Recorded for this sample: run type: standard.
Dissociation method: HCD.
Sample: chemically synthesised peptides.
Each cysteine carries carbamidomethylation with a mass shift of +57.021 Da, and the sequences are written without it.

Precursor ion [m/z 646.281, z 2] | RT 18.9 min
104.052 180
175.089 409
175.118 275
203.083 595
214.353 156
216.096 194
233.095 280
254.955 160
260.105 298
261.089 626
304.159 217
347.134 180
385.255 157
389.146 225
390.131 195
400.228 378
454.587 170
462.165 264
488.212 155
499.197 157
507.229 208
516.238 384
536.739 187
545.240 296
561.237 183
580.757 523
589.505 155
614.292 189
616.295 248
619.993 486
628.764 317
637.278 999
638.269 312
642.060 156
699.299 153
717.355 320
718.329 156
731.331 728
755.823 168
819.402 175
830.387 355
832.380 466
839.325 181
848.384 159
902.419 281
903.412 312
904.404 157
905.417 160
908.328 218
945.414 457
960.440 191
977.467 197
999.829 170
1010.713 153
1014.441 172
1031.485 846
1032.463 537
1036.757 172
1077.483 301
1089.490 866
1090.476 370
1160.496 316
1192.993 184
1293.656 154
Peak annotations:
y1: 175.118
y4: 400.228
y6: 616.295
y7: 731.331
y8: 830.387
y9: 945.414
y10: 1032.463
y11: 1089.490
y11++: 545.240
y12: 1160.496
y12++: 580.757
b2: 203.083
b3: 260.105
b4: 347.134
b5: 462.165
b6: 561.237
y10-H2O: 1014.441
y11-NH3++: 536.739
a2: 175.089
prec-H2O++: 637.278
internal AGS: 216.096
Imm-M: 104.052
Candidate: MAGSDVDSEGPAR, 0.99
Theoretical neutral mass: 1290.5510 Da
Explained intensity: 45%
Backbone bonds with an ion: 9 of 12
Measured neutral mass: 1290.547 Da
Residues whose order the peaks leave open: S8-E9, G10-A12